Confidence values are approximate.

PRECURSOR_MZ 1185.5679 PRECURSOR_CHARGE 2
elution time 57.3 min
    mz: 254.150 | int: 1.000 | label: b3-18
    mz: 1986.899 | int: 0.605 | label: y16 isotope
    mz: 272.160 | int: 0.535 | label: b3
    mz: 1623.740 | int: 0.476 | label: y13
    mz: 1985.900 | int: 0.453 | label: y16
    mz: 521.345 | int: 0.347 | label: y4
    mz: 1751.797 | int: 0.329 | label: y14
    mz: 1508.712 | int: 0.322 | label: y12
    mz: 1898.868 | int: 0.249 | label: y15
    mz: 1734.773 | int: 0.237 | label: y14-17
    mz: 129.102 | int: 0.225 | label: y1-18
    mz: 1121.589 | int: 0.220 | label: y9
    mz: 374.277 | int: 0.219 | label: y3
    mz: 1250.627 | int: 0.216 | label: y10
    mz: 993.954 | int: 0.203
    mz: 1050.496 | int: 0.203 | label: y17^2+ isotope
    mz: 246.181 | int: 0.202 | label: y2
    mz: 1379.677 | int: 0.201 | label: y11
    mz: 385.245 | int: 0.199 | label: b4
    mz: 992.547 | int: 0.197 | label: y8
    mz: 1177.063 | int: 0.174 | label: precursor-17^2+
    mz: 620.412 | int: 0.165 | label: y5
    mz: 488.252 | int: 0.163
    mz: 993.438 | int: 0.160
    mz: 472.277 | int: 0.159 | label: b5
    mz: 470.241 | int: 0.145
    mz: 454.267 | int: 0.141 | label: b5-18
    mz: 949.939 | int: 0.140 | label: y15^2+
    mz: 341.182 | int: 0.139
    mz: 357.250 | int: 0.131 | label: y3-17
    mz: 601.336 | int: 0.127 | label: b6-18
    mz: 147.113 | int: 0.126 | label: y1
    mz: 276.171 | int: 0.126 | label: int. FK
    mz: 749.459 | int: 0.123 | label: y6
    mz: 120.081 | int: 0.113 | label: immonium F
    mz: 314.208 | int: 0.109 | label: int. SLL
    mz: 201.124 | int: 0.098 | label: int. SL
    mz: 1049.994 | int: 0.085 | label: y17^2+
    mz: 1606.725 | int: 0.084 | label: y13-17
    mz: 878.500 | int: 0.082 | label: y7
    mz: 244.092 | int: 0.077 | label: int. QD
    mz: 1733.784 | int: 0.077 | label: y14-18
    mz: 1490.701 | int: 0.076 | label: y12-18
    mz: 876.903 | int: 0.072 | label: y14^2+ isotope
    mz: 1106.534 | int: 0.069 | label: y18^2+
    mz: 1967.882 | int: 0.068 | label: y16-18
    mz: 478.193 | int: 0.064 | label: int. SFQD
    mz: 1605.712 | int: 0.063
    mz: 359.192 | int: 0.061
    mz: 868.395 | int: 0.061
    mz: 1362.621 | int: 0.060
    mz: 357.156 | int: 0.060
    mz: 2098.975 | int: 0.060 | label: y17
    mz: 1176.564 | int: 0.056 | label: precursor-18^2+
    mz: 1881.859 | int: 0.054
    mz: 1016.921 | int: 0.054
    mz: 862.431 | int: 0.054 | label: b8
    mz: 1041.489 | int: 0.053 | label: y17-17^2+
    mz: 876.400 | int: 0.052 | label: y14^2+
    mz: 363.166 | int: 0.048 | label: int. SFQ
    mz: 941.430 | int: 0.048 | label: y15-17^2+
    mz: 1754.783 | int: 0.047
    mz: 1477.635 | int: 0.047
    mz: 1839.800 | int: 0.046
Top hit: ASLLSFQDEEEENEEVFKVK
Probability: 99%
Close rivals: none
Modifications: none
Elemental formula: C104H160N24O39
Precursor error: -2.6 ppm
Explained intensity: 87%
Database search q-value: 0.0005
Protein: PAX3- and PAX7-binding protein 1 (PAXBP1, Q9Y5B6)
Location: 104-123
Neutral mass: 2369.121 Da

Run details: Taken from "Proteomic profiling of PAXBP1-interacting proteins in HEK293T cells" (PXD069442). Organism: Homo sapiens. Sample details: strain: HEK293T; material: cells; extract: in-gel tryptic digest of gel slices. The proteins were cleaved with trypsin. Fragmentation: HCD; instrument: Orbitrap Fusion.